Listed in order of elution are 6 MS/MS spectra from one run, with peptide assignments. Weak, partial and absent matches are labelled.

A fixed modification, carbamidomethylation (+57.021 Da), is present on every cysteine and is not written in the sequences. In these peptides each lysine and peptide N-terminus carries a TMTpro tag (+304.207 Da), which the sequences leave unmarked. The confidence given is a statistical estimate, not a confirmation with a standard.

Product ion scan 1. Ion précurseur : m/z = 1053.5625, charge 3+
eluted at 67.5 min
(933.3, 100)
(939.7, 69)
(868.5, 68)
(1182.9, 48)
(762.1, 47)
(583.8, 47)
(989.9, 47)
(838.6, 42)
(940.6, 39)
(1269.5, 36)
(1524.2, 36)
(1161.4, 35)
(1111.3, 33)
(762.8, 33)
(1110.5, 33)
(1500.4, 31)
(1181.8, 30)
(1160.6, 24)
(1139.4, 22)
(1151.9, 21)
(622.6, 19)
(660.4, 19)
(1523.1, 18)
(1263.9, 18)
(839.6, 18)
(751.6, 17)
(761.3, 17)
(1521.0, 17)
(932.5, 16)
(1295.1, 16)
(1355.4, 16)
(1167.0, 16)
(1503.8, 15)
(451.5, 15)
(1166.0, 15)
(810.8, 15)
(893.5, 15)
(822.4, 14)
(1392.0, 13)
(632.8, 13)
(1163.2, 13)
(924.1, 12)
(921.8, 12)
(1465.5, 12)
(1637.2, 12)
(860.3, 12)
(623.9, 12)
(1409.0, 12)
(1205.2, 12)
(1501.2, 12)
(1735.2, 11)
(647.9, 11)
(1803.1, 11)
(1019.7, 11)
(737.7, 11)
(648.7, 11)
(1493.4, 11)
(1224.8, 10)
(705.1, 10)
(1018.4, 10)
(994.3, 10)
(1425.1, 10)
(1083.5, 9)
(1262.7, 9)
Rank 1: KAIEDEGGNPDEIEITSEGNK isolated at M+1, 75%; KAIEDEGGN(+0.98)PDEIEITSEGNK, 25%
Deamidation and a 13C precursor both add about 1 Da.
Species: Homo sapiens | Measured neutral mass: 3157.666 Da (M+1 peak)
Matched peaks (top candidate): {"451.5": "y1", "583.8": "b5²⁺", "622.6": "y3", "705.1": "b8²⁺", "737.7": "b1", "751.6": "y4", "762.1": "b9²⁺", "810.8": "b10²⁺", "838.6": "y5", "839.6": "y5 13C", "921.8": "b3 or y6-H2O", "932.5": "y15²⁺ or b12²⁺", "939.7": "y6", "940.6": "y6 13C", "1110.5": "b15²⁺", "1151.9": "b16-H2O²⁺", "1166.0": "b5", "1181.8": "y8", "1392.0": "b8-NH3", "1409.0": "b8", "1521.0": "y11-H2O", "1523.1": "b9", "1735.2": "b11"}

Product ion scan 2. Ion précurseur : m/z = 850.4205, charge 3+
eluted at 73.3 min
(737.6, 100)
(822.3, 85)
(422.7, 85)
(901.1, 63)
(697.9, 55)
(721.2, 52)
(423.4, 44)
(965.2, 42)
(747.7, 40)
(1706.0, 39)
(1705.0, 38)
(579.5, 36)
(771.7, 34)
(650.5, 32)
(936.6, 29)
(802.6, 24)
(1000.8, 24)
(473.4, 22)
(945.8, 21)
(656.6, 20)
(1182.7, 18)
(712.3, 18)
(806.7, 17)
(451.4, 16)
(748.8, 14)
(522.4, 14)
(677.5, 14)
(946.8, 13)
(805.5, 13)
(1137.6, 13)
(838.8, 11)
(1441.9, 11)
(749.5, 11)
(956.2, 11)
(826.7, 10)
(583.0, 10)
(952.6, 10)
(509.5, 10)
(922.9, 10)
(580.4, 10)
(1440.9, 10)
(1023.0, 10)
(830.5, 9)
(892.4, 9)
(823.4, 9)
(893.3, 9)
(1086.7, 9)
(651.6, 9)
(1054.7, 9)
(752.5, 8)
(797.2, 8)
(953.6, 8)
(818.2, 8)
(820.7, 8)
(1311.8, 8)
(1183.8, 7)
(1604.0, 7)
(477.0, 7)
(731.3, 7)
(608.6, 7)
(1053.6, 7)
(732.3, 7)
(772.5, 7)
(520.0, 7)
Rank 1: DAWQM(+15.99)TEEEYTPPAGAK isolated at M+1, 98%
PTMs: oxidation on M5 | Chemical formula: C100[13C]14H172N22[15N]4O37S | Theoretical neutral mass: 2547.2449 Da | Explained intensity: 40% | Species: Homo sapiens | Measured neutral mass: 2548.240 Da (M+1 peak)
Matched peaks: {"451.4": "y1", "473.4": "b2-H2O or y7²⁺", "477.0": "b5²⁺", "522.4": "y2", "579.5": "y3", "580.4": "y3 13C", "650.5": "y4", "651.6": "y4 13C", "656.6": "b8²⁺", "677.5": "b3", "721.2": "b9²⁺", "747.7": "y5", "802.6": "b10²⁺", "805.5": "b4", "826.7": "y6-H2O", "936.6": "y14²⁺", "945.8": "y7", "946.8": "y7 13C", "952.6": "b5", "1053.6": "b6", "1182.7": "b7", "1183.8": "b7 13C", "1311.8": "b8", "1440.9": "b9", "1604.0": "b10", "1705.0": "b11", "1706.0": "b11 13C"}

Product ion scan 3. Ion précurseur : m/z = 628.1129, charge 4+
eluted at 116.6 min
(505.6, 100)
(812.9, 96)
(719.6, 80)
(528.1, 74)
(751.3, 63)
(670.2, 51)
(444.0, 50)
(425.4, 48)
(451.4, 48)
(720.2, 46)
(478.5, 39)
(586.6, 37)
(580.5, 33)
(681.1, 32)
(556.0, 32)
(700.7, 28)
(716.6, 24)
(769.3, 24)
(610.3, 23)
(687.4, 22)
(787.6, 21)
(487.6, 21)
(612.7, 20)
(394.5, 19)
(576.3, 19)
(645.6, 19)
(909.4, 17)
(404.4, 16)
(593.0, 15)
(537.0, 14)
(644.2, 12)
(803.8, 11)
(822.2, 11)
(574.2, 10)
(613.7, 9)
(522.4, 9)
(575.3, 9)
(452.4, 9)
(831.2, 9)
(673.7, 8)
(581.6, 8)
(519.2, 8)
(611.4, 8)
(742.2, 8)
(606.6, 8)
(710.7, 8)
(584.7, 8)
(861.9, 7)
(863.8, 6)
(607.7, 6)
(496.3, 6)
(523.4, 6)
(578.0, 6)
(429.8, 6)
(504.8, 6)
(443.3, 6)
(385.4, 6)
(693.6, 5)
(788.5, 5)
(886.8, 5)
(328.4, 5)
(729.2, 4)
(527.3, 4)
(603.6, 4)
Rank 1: VPTANVSVVDLTCRLEK, 99%
PTMs: only the fixed ones | Chemical formula: C97[13C]14H191N25[15N]4O33S | Theoretical neutral mass: 2508.4231 Da | Precursor error: -0.2 ppm | Explained intensity: 62% | Species: Homo sapiens | Measured neutral mass: 2508.422 Da
Matched peaks: {"404.4": "b1", "425.4": "y4²⁺", "451.4": "y1", "452.4": "y1 13C", "505.6": "y5²⁺", "528.1": "b8-H2O²⁺", "537.0": "b8²⁺", "556.0": "y6²⁺", "580.5": "y2", "581.6": "y2 13C", "586.6": "b9²⁺", "612.7": "y7²⁺", "644.2": "b10²⁺", "670.2": "y8²⁺", "673.7": "b4", "693.6": "y3", "700.7": "b11²⁺", "719.6": "y9²⁺", "751.3": "b12²⁺", "787.6": "b5", "788.5": "b5 13C", "812.9": "y11²⁺", "822.2": "b13-H2O²⁺", "831.2": "b13²⁺", "886.8": "b6", "909.4": "b14²⁺"}

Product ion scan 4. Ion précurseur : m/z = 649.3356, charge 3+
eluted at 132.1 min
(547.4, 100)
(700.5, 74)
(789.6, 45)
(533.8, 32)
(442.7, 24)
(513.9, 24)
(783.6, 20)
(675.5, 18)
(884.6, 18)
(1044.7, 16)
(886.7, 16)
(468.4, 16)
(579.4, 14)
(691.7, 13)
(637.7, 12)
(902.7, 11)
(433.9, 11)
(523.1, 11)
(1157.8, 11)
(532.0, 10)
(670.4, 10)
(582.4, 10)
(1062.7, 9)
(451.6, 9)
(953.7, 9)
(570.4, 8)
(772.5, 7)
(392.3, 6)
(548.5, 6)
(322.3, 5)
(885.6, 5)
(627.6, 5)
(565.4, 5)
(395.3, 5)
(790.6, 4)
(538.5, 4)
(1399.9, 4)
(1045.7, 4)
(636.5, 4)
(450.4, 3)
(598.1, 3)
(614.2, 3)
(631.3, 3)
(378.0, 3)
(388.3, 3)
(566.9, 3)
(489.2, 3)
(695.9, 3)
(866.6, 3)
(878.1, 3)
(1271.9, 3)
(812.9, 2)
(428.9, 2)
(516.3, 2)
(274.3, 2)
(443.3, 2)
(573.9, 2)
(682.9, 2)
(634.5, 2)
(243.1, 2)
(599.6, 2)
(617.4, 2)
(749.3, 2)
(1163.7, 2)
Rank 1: W(+31.99)FLTCINQPQFR, 90%
PTMs: dioxidation on W1 | Chemical formula: C83[13C]7H133N21[15N]2O23S | Theoretical neutral mass: 1944.9841 Da | Precursor error: +0.5 ppm | Explained intensity: 71% | Species: Homo sapiens | Measured neutral mass: 1944.985 Da
Matched peaks: {"274.3": "y4²⁺", "322.3": "y2", "395.3": "y6²⁺", "450.4": "y3", "523.1": "b5²⁺ or y8-H2O²⁺", "532.0": "y8²⁺", "547.4": "y4", "548.5": "y4 13C", "570.4": "b6-H2O²⁺", "579.4": "b6²⁺", "582.4": "y9²⁺", "627.6": "b7-H2O²⁺", "636.5": "b7²⁺", "670.4": "b2", "675.5": "y5", "691.7": "b8-H2O²⁺", "700.5": "b8²⁺", "749.3": "b9²⁺", "772.5": "y6-NH3", "783.6": "b3", "789.6": "y6", "790.6": "y6 13C", "866.6": "b4-H2O", "884.6": "b4", "885.6": "b4 13C", "886.7": "b11²⁺", "902.7": "y7", "1044.7": "b5", "1045.7": "b5 13C", "1062.7": "y8", "1157.8": "b6", "1163.7": "y9", "1271.9": "b7", "1399.9": "b8"}

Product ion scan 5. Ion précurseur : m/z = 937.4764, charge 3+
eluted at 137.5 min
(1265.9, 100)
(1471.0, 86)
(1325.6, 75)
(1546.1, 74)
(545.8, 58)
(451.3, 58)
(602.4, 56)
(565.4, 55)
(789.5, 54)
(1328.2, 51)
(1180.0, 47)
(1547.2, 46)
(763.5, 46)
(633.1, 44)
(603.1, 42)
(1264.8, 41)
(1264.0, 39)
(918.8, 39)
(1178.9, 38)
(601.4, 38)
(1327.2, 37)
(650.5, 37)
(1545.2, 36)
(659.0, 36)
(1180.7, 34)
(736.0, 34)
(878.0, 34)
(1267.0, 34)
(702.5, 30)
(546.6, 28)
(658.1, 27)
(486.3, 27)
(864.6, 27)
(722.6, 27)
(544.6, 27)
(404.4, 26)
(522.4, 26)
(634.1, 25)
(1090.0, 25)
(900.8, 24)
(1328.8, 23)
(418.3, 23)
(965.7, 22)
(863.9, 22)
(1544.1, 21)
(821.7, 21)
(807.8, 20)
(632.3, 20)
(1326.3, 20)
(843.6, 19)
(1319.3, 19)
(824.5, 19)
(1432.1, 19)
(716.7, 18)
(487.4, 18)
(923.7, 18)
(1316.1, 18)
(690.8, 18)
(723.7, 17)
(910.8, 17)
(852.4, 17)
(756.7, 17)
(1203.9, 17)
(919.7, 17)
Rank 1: SEEITTGSAW(+31.99)FSFLESHNK, 80%
Measured neutral mass: 2809.407 Da
Matched peaks: {"451.3": "y1", "544.6": "y10³⁺", "565.4": "y2", "650.5": "b3", "702.5": "y3", "763.5": "b4", "789.5": "y4", "864.6": "b5", "918.8": "y5", "919.7": "y5 13C", "923.7": "y13²⁺", "965.7": "b6", "1178.9": "y7", "1180.7": "b9 or b18²⁺", "1265.9": "y8", "1267.0": "y8 13C"}

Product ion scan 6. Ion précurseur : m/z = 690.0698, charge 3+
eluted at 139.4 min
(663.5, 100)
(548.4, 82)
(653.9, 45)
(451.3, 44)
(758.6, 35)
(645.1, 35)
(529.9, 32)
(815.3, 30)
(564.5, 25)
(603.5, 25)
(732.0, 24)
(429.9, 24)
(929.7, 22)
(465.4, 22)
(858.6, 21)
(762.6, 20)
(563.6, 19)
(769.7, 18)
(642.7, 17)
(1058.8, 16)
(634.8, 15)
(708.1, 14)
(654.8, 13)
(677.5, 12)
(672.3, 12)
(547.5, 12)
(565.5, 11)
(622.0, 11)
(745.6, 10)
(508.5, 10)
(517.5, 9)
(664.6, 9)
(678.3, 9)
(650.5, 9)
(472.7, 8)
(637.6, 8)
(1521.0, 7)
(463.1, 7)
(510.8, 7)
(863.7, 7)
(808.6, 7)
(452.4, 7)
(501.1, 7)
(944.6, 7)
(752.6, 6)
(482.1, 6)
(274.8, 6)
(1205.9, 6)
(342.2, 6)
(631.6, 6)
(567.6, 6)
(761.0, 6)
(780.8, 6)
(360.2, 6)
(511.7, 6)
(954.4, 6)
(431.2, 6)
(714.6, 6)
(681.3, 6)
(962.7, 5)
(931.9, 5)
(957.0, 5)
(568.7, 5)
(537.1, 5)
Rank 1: IVNNLAEFTVDPK, 99%
PTMs: only the fixed ones | Chemical formula: C82[13C]14H156N18[15N]4O27 | Theoretical neutral mass: 2067.1861 Da | Precursor error: +0.7 ppm | Explained intensity: 56% | Species: Homo sapiens | Measured neutral mass: 2067.188 Da
Matched peaks: {"274.8": "y2²⁺", "429.9": "b5²⁺", "451.3": "y1", "452.4": "y1 13C", "465.4": "b6²⁺", "517.5": "b2", "529.9": "b7²⁺", "548.4": "y2", "603.5": "a3 or b8²⁺", "631.6": "b3", "645.1": "b9-H2O²⁺", "653.9": "b9²⁺", "663.5": "y3", "664.6": "y3 13C", "745.6": "b4", "761.0": "b11²⁺", "762.6": "y4", "858.6": "b5", "863.7": "y5", "929.7": "b6", "1058.8": "b7", "1205.9": "b8", "1521.0": "b11"}

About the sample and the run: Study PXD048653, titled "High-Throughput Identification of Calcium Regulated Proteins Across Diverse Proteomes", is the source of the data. The specimen is from Homo sapiens. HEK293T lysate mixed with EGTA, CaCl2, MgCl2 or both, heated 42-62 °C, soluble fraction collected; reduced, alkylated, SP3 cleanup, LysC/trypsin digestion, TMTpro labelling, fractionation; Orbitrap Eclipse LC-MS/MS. Conditions of this sample: strain: HEK293T; material: cell lysate, soluble fraction after heating; treatment: thermal gradient 42-62 °C (PISA). Protein digestion was performed with trypsin. The peptide ions were fragmented by CID; the mass spectrometer was Orbitrap Eclipse. Low-resolution MS/MS; allow 0.5 m/z on fragment masses.